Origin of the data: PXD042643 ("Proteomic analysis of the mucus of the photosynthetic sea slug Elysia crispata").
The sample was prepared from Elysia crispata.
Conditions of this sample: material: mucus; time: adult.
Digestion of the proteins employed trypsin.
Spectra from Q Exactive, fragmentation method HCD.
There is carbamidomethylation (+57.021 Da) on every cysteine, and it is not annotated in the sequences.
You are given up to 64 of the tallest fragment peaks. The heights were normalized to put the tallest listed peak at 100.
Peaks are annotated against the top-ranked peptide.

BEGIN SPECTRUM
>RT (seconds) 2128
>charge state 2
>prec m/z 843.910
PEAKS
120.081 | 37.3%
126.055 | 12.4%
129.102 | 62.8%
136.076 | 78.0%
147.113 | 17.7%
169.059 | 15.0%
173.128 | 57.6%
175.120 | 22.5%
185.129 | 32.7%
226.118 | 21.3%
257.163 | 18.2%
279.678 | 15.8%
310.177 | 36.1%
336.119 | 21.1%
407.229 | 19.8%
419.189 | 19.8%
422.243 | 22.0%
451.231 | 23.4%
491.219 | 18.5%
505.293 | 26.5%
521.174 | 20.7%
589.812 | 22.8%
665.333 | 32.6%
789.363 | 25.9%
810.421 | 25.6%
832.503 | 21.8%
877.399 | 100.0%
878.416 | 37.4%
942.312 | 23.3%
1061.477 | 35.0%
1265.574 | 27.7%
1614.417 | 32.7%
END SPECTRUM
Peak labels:
147.113 y1 +K
422.243 y3 +FQ
665.333 y5 +EN
877.399 y7 +PD
810.421 b7
1265.574 b11
129.102 y1-H2O
257.163 y2-H2O
173.128 a2
120.081 imm F
136.076 imm Y
Top hit: SIYGNKFPDENFQK - very likely
Mods: none; Intensity explained: 49%; Cleavages seen: 4 of 13; From protein: Peptidyl-prolyl cis-trans isomerase (RRG08_013707, A0AAE0YYD1); Residues: 113-126; Organism: Elysia crispata; Neutral mass: 1685.805 Da